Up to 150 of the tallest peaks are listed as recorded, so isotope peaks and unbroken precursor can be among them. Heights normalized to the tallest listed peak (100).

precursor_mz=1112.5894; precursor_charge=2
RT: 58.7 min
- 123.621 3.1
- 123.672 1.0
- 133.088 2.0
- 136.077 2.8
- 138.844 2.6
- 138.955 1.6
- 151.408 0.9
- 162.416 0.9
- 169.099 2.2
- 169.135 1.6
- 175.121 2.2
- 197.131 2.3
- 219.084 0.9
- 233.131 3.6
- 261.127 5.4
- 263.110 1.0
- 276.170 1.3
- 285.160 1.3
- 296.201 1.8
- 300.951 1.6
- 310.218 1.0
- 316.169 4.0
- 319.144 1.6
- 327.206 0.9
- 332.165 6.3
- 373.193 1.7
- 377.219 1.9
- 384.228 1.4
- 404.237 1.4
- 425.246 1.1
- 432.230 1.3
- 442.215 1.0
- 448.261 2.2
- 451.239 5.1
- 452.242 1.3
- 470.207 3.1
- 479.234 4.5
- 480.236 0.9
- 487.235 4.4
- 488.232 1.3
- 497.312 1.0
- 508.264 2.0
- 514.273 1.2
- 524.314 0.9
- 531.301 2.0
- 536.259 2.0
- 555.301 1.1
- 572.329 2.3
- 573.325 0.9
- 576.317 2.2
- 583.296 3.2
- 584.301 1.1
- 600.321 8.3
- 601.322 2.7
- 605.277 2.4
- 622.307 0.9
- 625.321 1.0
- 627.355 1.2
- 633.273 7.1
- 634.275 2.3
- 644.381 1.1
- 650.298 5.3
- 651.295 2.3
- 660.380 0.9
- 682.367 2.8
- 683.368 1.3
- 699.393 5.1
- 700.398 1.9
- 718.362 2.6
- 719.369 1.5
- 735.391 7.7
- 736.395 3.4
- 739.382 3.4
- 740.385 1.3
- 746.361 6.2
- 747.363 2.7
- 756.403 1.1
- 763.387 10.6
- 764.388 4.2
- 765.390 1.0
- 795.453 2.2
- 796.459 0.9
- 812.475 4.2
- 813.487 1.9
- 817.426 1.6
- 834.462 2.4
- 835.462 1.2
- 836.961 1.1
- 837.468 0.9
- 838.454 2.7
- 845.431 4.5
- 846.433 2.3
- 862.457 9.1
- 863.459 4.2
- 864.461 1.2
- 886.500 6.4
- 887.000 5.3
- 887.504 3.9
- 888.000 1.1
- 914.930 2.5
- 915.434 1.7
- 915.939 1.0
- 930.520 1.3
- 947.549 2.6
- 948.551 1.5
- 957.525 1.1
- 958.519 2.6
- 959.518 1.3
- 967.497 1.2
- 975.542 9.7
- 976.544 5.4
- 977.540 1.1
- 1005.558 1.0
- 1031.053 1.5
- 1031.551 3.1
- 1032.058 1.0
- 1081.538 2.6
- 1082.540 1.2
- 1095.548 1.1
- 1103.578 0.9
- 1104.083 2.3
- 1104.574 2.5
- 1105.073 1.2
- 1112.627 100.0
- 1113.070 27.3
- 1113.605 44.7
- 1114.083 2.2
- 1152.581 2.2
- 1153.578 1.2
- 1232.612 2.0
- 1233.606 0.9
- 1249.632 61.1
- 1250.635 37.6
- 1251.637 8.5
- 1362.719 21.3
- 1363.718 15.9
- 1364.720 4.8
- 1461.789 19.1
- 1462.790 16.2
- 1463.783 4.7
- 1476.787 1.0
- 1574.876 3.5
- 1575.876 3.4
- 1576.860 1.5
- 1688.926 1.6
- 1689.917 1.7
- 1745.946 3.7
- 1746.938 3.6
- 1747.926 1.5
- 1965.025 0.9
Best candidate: YPAFGNIVLPANEVYQATTR
How sure: 99%
Elemental formula: C102H154N26O30
Precursor error: +14.3 ppm
Intensity explained: 59%
Bonds covered: 19 of 19
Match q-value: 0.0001
Neutral mass: 2223.164 Da
Stretches of unproven order: none
Ion assignments: 175.121 = y1; 276.170 = y2; 377.219 = y3; 448.261 = y4; 576.317 = y5; 739.382 = y6; 838.454 = y7; 967.497 = y8; 1081.538 = y9; 1152.581 = y10; 1249.632 = y11; 625.321 = y11 2+; 1362.719 = y12; 1461.789 = y13; 1574.876 = y14; 1688.926 = y15; 1745.946 = y16; 1031.053 = y19 2+; 261.127 = b2; 332.165 = b3; 479.234 = b4; 536.259 = b5; 650.298 = b6; 763.387 = b7; 862.457 = b8; 975.542 = b9; 1232.612 = y11-NH3; 633.273 = b6-NH3; 746.361 = b7-NH3; 845.431 = b8-NH3; 957.525 = b9-H2O; 958.519 = b9-NH3; 233.131 = a2; 451.239 = a4; 508.264 = a5; 622.307 = a6; 735.391 = a7; 834.462 = a8; 947.549 = a9; 1103.578 = prec-H2O 2+; 1104.083 = prec-NH3 2+; 169.099 = int. PA; 285.160 = int. GNI; 310.218 = int. VLP; 316.169 = int. PAF; 319.144 = int. FGN; 327.206 = int. NIV; 373.193 = int. PAFG; 384.228 = int. GNIV; 432.230 = int. FGNI; 487.235 = int. PAFGN; 600.321 = int. PAFGNI; 136.077 = immonium Y; 452.242 = a4 isotope; 480.236 = b4 isotope; 601.322 = int. PAFGNI isotope; 634.275 = b6-NH3 isotope; 651.295 = b6 isotope; 736.395 = a7 isotope; 740.385 = y6 isotope; 747.363 = b7-NH3 isotope; 764.388 = b7 isotope; 765.390 = b7 2nd isotope; 835.462 = a8 isotope; 846.433 = b8-NH3 isotope; 863.459 = b8 isotope; 864.461 = b8 2nd isotope; 948.551 = a9 isotope; 959.518 = b9-NH3 isotope; 976.544 = b9 isotope; 977.540 = b9 2nd isotope; 1031.551 = y19 2+ isotope; 1032.058 = y19 2+ 2nd isotope; 1082.540 = y9 isotope; 1153.578 = y10 isotope; 1233.606 = y11-NH3 isotope; 1250.635 = y11 isotope; 1251.637 = y11 2nd isotope; 1363.718 = y12 isotope; 1364.720 = y12 2nd isotope; 1462.790 = y13 isotope; 1463.783 = y13 2nd isotope; 1575.876 = y14 isotope; 1689.917 = y15 isotope; 1746.938 = y16 isotope

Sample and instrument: Sample conditions: material: bacterial cells; medium: meat simulation medium; time: exponential growth phase. Enzyme used for proteolysis: trypsin. The spectra come from Q Exactive HF-X, and fragmentation was by HCD.